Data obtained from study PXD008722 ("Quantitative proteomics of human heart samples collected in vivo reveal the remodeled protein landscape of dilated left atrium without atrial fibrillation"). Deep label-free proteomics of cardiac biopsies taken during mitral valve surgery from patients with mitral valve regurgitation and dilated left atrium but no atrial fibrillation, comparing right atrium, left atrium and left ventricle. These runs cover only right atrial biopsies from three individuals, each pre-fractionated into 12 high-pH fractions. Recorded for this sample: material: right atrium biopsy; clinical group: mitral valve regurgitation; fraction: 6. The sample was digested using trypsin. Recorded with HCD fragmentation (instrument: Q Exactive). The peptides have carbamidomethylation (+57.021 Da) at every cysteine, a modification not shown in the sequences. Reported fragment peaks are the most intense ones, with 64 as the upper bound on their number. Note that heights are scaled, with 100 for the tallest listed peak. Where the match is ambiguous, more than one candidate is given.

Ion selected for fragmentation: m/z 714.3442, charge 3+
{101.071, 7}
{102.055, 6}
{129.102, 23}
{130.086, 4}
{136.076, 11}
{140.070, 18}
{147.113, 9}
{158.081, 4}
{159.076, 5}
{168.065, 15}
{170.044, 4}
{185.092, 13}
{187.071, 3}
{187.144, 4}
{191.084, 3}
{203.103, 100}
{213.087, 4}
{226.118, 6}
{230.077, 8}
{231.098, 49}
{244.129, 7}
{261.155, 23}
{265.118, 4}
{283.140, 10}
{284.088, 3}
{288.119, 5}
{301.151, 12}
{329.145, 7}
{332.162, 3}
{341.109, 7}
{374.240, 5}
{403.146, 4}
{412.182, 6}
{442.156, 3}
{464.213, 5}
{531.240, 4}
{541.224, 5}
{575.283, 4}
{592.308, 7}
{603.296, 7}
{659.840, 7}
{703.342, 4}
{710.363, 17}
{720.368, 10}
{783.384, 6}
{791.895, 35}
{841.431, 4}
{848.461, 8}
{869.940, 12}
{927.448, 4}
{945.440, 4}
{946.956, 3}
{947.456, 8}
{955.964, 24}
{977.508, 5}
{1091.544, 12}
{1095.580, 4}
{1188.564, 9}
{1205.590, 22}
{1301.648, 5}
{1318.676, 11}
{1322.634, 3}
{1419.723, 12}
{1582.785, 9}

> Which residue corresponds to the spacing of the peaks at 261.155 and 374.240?
Gap: 113.085 | Match: leucine or isoleucine (L/I) | Residue mass: 113.084

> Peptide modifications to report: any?
Yes. Reportable: dioxidation on W15.

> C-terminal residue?
K, lysine.

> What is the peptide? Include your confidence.
#1 TEGDGVYTLNNEKQW(diox)INK (strong)

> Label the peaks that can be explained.
203.103	a2
231.098	b2
791.895	y12^2
955.964	y16^2
129.102	y1-H2O
261.155	y2
1205.590	y9
710.363	y11^2
869.940	y14^2
1091.544	y8
1419.723	y11
1318.676	y10
136.076	imm(Y)
720.368	y5
1188.564	y9-NH3
147.113	y1
1582.785	y12
230.077	internal GDG
848.461	y6
947.456	y16-NH3^2
329.145	internal GDGV
659.840	y10^2
603.296	y9^2
592.308	y4
101.071	imm(Q)
244.129	y2-NH3
783.384	y12-NH3^2
102.055	imm(E)
288.119	b3
374.240	y3
159.076	internal EG-CO
977.508	y7
1301.648	y10-NH3
541.224	b6-H2O
927.448	y15^2
213.087	b2-H2O
130.086	y1-NH3
403.146	b4
265.118	internal YT
703.342	y5-NH3
841.431	y13^2
575.283	y4-NH3
187.071	internal EG
442.156	b5-H2O
946.956	y16-H2O^2
332.162	internal W(diox)I

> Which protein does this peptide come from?
Haptoglobin (HP, P00738), residues 119 to 136.

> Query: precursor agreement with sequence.
theoretical_mz=714.3430; error=+1.6 ppm.